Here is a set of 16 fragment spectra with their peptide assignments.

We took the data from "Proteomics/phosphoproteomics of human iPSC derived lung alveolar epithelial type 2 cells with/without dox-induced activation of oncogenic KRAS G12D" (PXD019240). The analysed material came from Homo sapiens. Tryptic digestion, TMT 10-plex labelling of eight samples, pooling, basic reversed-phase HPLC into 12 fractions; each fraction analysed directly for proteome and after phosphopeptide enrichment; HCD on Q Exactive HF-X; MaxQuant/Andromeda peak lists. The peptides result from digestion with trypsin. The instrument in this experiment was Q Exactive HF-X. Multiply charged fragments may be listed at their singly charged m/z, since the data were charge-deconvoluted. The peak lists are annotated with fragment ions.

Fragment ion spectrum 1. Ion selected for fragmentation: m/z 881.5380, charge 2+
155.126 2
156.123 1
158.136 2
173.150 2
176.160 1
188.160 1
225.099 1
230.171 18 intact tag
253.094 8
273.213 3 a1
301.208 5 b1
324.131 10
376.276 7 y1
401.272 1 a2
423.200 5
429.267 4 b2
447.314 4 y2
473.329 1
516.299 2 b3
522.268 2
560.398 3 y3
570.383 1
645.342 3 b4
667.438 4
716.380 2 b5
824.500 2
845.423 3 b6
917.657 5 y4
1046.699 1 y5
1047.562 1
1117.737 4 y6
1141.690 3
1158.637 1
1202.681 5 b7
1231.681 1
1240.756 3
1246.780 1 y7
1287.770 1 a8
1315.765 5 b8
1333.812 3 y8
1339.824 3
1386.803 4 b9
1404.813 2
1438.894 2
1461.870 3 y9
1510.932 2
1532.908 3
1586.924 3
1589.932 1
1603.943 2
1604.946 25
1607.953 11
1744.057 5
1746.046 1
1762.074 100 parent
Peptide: [TMT6plex]-AQSEAEK[TMT6plex]LAK[TMT6plex] (confident, 99%)
Bonds covered: 9 of 9 | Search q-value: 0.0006

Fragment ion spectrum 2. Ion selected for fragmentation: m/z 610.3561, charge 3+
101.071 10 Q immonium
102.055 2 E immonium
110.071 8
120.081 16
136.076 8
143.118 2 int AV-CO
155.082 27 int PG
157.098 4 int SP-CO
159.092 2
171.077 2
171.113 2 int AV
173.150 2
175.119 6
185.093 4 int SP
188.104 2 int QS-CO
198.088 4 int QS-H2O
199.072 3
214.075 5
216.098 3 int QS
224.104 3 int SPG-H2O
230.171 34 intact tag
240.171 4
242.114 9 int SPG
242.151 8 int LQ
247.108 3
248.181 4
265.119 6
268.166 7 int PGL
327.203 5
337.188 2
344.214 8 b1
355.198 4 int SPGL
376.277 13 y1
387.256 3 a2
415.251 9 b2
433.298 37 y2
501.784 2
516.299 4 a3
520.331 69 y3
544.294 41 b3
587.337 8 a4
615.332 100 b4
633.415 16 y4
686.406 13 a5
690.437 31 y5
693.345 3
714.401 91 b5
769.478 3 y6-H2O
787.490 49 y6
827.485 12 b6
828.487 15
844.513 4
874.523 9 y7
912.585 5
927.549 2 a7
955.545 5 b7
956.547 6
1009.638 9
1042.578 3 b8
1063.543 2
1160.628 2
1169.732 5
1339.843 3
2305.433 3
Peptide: [TMT6plex]-NAEAVLQSPGLSGK[TMT6plex] (confident, 99%)
Bonds covered: 13 of 13 | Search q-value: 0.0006

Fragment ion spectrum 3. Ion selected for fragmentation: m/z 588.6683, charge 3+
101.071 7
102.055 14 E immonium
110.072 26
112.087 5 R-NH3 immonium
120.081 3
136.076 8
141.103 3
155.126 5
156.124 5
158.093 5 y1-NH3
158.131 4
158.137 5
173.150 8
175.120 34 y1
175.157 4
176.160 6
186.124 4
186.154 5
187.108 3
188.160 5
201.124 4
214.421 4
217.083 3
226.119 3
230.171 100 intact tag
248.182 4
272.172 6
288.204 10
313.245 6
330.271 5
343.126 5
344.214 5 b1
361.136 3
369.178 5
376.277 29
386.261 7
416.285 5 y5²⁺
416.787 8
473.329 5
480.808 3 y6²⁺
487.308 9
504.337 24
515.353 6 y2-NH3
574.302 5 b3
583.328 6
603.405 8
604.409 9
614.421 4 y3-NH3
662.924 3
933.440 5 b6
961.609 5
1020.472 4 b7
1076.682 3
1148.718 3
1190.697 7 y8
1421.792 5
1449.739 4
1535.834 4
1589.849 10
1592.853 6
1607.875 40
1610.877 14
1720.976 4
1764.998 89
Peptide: [TMT6plex]-NTETEESLVK[TMT6plex]R (fairly confident, 90%)
Bonds covered: 6 of 10 | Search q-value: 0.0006

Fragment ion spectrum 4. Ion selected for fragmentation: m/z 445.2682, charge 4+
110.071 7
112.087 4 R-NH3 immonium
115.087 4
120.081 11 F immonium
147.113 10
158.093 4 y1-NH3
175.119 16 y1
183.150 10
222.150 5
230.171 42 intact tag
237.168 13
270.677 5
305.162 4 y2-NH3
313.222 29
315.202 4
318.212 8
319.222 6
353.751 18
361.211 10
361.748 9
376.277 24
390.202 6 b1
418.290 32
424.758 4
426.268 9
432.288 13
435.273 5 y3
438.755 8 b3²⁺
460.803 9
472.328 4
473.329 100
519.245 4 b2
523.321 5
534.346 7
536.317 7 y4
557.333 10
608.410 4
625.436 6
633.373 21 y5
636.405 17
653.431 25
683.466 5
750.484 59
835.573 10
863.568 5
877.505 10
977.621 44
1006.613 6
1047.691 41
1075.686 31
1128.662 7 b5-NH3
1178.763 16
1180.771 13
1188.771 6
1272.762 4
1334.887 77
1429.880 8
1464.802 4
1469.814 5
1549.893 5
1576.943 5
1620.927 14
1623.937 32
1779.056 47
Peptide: [TMT6plex]-C[Carbamidomethyl]EK[TMT6plex]LRPTLFR (fairly confident, 90%)
Bonds covered: 7 of 9 | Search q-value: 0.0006

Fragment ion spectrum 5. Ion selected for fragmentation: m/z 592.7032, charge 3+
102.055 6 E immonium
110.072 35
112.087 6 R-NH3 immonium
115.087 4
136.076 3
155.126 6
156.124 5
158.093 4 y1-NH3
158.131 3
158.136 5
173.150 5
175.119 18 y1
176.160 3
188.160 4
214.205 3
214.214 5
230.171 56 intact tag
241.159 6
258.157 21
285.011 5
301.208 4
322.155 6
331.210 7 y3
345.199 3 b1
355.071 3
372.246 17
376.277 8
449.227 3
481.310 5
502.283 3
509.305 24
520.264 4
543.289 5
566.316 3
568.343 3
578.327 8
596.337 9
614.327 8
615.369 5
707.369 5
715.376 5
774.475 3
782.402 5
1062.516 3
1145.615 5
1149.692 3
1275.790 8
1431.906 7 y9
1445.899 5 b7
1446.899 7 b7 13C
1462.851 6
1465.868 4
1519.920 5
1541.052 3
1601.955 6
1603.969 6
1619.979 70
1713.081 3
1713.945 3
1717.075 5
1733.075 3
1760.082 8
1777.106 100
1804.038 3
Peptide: [TMT6plex]-DK[TMT6plex]GK[TMT6plex]TVEVGR (fairly confident, 90%)
Bonds covered: 3 of 9 | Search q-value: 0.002

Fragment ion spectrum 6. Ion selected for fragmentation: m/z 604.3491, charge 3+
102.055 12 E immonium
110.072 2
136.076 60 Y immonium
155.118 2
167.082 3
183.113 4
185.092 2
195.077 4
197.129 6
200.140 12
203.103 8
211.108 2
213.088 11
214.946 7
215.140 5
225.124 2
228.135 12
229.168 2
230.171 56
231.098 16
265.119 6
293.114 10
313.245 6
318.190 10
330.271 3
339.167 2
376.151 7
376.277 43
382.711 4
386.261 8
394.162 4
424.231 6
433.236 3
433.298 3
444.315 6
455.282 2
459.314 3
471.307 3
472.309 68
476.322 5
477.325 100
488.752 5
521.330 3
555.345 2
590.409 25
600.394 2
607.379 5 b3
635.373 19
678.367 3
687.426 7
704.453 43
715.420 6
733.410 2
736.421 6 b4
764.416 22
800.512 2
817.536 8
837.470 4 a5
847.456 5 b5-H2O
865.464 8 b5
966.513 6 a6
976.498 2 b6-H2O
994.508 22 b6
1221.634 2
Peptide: [TMT6plex]-TYLEEELTK[TMT6plex]AR (fairly confident, 90%)
Bonds covered: 4 of 10 | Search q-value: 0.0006

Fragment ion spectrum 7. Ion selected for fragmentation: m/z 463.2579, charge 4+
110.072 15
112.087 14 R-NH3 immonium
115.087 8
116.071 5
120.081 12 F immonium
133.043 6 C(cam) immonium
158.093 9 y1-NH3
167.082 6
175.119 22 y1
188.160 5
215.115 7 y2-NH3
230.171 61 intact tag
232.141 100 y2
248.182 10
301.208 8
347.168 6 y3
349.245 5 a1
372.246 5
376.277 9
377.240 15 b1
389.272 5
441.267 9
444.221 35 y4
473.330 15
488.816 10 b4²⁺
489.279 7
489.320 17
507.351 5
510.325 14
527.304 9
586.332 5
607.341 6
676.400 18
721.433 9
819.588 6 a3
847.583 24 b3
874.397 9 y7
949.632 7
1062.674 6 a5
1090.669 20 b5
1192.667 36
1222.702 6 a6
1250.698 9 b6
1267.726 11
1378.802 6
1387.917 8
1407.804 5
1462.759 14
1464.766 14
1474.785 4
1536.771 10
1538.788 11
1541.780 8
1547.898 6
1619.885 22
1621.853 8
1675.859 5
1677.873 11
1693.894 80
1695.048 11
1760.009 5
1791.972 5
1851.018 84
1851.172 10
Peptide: [TMT6plex]-FLK[TMT6plex]ENC[Carbamidomethyl]RPDGR (confident, 99%)
Bonds covered: 9 of 10 | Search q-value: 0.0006

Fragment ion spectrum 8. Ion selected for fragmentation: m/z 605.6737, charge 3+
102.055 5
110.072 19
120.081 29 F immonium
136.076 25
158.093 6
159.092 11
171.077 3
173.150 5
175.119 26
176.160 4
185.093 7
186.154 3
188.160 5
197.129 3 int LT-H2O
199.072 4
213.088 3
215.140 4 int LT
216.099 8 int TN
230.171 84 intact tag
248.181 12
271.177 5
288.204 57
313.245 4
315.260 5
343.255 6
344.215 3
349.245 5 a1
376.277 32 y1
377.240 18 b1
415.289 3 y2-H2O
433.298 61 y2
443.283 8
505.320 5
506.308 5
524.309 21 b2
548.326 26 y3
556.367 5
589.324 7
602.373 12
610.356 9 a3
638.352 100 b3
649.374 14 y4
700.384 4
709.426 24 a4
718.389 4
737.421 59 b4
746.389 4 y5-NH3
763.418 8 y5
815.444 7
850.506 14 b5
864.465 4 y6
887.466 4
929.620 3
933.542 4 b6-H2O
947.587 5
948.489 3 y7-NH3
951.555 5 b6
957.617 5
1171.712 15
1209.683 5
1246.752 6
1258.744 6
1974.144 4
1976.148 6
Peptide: [TMT6plex]-FFNVLTTNTDGK[TMT6plex] (confident, 99%)
Bonds covered: 11 of 11 | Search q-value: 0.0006

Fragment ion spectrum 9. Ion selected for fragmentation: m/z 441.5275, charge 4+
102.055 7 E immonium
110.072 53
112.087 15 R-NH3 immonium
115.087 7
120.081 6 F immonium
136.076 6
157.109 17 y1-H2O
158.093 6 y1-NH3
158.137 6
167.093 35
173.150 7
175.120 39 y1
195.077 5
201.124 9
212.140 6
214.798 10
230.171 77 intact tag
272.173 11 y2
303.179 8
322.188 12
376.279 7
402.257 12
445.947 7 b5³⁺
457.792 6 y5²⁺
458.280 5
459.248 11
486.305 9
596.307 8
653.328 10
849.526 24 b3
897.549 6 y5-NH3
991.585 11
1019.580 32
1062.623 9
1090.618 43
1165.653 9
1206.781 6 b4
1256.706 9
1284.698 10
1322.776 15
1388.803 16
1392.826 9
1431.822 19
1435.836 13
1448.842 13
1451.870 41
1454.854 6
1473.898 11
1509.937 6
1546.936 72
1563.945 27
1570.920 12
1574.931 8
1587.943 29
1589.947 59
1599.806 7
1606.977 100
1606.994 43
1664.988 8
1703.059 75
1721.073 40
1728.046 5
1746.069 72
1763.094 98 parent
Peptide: [TMT6plex]-FK[TMT6plex]DK[TMT6plex]ERPR (fairly confident, 90%)
Bonds covered: 5 of 7 | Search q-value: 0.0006

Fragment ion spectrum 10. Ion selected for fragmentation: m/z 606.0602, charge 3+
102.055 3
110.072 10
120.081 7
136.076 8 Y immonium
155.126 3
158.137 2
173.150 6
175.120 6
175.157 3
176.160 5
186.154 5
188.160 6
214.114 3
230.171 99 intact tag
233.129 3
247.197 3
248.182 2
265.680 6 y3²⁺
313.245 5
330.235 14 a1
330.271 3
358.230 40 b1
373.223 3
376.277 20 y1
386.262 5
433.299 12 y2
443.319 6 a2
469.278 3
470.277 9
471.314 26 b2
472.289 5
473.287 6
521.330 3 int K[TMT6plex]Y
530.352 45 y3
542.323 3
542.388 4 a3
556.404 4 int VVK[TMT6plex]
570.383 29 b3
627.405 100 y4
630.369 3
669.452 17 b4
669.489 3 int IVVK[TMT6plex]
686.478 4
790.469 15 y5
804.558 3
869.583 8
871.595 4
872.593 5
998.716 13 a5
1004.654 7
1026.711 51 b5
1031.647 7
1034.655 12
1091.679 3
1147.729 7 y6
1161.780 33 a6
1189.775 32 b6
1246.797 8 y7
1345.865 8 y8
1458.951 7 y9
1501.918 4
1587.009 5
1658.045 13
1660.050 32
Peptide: [TMT6plex]-QIVVK[TMT6plex]YPPGK[TMT6plex] (confident, 99%)
Bonds covered: 9 of 9 | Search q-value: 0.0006

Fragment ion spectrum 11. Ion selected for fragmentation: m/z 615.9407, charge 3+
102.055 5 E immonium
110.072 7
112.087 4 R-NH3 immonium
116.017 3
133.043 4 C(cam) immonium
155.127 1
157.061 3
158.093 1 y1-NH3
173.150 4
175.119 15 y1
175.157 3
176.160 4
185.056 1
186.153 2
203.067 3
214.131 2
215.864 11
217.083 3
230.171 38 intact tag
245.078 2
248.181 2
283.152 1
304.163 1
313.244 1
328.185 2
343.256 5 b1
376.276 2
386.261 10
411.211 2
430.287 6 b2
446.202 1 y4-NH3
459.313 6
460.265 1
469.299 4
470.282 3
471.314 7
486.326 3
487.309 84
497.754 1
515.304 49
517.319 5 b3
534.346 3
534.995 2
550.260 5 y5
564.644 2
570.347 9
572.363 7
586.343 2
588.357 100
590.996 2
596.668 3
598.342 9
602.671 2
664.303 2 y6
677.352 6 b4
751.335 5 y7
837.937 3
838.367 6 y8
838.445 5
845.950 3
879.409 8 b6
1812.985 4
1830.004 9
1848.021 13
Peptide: [TMT6plex]-ISSC[Carbamidomethyl]SDESSNSNSSR (fairly confident, 90%)
Bonds covered: 10 of 14 | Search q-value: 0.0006

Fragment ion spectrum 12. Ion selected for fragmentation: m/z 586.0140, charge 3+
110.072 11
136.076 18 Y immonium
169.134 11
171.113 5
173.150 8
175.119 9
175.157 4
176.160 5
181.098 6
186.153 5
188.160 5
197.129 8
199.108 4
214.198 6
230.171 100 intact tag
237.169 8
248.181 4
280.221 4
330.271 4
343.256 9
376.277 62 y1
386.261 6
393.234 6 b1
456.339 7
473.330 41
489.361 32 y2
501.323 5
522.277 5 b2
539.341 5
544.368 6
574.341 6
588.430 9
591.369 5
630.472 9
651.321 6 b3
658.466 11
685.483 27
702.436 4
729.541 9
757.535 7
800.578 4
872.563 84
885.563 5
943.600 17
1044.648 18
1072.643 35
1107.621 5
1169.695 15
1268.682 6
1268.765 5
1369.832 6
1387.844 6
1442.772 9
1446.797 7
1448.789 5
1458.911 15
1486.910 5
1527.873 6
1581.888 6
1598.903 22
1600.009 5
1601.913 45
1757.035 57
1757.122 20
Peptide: [TMT6plex]-YEEMQK[TMT6plex]IK[TMT6plex] (fairly confident, 90%)
Bonds covered: 5 of 7 | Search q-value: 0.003

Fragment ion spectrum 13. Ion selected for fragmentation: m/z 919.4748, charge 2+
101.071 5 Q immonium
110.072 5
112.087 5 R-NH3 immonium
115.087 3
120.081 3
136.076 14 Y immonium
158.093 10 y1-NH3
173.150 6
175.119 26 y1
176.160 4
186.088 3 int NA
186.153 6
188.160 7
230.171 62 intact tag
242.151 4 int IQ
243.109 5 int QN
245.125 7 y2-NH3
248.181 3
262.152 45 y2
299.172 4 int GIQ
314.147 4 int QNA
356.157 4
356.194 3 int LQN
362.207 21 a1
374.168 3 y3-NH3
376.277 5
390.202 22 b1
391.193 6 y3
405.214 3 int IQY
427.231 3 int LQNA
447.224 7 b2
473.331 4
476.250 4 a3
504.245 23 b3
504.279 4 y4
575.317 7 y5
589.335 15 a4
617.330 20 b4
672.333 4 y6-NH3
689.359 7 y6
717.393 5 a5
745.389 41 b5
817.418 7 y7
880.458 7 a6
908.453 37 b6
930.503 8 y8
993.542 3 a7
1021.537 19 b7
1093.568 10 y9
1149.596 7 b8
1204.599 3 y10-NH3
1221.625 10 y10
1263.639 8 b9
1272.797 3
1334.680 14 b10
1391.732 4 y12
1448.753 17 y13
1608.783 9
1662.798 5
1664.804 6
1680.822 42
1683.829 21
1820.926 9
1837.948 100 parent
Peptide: [TMT6plex]-C[Carbamidomethyl]GGIQYLQNAIESR (confident, 99%)
Bonds covered: 13 of 13 | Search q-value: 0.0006

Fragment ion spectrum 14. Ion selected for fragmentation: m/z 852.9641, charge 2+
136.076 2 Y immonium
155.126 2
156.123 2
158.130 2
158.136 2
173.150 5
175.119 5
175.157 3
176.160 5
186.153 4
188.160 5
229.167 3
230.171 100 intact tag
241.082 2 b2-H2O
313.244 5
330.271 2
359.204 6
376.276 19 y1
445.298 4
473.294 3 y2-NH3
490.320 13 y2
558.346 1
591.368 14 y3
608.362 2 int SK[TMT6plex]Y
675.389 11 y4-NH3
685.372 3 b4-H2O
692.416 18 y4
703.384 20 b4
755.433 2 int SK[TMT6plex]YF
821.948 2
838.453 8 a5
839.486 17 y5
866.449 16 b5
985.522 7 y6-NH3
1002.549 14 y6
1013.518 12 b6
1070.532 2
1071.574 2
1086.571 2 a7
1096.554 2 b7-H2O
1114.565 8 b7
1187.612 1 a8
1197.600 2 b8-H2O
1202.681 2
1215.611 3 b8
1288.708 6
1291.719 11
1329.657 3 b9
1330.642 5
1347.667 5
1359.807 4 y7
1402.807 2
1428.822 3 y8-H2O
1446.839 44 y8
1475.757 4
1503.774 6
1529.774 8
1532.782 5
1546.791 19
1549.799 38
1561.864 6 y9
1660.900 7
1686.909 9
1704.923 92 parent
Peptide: [Acetyl]-TDSK[TMT6plex]YFTTNK[TMT6plex] (confident, 99%)
Bonds covered: 9 of 9 | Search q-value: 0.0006

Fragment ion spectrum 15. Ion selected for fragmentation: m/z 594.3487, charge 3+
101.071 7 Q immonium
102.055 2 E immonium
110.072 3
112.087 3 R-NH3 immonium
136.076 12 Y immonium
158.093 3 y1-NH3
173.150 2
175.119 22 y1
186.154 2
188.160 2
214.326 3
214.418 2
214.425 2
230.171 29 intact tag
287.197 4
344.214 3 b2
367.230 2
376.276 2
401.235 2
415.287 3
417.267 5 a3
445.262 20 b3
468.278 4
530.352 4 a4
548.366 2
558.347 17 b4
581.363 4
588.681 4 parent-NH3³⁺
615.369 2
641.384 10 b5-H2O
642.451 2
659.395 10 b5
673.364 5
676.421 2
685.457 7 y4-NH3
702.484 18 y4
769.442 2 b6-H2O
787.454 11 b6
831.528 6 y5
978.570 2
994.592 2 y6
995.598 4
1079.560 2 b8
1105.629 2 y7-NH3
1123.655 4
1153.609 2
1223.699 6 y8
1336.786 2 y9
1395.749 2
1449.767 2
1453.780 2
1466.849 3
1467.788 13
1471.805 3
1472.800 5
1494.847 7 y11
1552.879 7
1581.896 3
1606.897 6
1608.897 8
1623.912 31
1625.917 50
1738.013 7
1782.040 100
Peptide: [TMT6plex]-GGTLTQYEGK[TMT6plex]LR (confident, 99%)
Bonds covered: 9 of 11 | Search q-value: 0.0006

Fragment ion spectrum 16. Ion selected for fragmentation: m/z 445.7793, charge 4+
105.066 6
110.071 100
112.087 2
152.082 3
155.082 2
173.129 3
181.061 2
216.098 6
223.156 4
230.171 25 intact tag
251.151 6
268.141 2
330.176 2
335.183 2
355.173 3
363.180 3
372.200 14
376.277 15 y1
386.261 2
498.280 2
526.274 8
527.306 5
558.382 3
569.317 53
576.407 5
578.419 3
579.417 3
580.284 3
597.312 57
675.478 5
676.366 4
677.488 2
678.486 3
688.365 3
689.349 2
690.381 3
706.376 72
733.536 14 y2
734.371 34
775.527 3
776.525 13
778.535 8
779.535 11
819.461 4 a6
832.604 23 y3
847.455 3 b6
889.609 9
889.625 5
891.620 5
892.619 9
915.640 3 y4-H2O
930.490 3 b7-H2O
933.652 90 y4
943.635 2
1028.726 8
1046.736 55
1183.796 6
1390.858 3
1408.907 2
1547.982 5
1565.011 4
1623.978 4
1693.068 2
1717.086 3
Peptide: [TMT6plex]-FADIGNTVK[TMT6plex]K[TMT6plex] (fairly confident, 90%)
Bonds covered: 4 of 9 | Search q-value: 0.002